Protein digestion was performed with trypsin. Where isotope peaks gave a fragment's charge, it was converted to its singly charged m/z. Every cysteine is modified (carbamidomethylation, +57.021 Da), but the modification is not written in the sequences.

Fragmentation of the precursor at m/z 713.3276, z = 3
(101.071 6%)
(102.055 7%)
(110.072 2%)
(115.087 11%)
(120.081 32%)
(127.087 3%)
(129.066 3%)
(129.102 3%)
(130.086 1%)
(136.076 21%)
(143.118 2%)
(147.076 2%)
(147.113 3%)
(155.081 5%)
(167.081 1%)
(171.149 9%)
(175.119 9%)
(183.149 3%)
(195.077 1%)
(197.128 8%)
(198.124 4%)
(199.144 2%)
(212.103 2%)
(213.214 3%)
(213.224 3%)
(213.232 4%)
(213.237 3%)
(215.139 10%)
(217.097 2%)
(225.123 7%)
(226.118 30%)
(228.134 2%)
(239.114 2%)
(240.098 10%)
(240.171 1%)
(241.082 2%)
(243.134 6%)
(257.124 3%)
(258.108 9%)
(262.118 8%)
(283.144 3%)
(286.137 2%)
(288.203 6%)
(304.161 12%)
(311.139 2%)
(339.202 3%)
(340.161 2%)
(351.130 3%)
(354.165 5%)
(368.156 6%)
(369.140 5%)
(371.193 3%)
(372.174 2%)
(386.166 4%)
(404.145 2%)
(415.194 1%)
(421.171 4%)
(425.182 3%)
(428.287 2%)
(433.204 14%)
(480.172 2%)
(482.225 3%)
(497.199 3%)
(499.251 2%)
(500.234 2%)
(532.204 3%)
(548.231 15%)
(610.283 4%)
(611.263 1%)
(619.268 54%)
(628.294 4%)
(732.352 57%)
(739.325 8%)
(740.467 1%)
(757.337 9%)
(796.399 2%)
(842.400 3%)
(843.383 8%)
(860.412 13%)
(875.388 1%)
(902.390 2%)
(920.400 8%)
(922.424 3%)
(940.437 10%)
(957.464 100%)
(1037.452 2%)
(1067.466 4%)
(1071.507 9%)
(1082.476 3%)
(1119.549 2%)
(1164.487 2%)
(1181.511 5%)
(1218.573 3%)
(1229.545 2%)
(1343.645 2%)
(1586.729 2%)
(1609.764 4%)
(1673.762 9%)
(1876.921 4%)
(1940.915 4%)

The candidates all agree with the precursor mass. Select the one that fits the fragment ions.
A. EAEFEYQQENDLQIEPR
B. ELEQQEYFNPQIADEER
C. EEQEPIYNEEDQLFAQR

Answer: B
For the b and y ions, the match counts are 1 for A, 18 for B and 2 for C.

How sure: very high, 99%
Annotated peaks:
* 101.071 = immonium Q
* 102.055 = a1
* 120.081 = immonium F
* 136.076 = immonium Y
* 175.119 = y1
* 198.124 = internal-PQ-CO
* 212.103 = internal-NP
* 215.139 = a2
* 225.123 = b2-H2O
* 226.118 = internal-PQ
* 240.098 = internal-EQ-H2O
* 243.134 = b2
* 257.124 = internal-QQ
* 258.108 = internal-EQ
* 262.118 = internal-FN
* 283.144 = internal-YF-CO
* 304.161 = y2
* 311.139 = internal-YF
* 339.202 = internal-PQI
* 340.161 = internal-NPQ
* 354.165 = b3-H2O
* 368.156 = internal-EQQ-H2O
* 371.193 = internal-LEQ
* 372.174 = b3
* 386.166 = internal-EQQ
* 415.194 = y3-H2O
* 421.171 = internal-QEY
* 425.182 = internal-YFN
* 433.204 = y3
* 482.225 = b4-H2O
* 499.251 = internal-LEQQ
* 500.234 = b4
* 548.231 = y4
* 610.283 = b5-H2O
* 611.263 = b5-NH3
* 619.268 = y5
* 628.294 = b5
* 732.352 = y6
* 739.325 = b6-H2O
* 757.337 = b6
* 842.400 = y7-H2O
* 843.383 = y7-NH3
* 860.412 = y7
* 875.388 = y14-NH3 2+
* 902.390 = b7-H2O
* 920.400 = b7
* 940.437 = y8-NH3
* 957.464 = y8
* 1067.466 = b8
* 1071.507 = y9
* 1164.487 = b9-NH3
* 1181.511 = b9
* 1218.573 = y10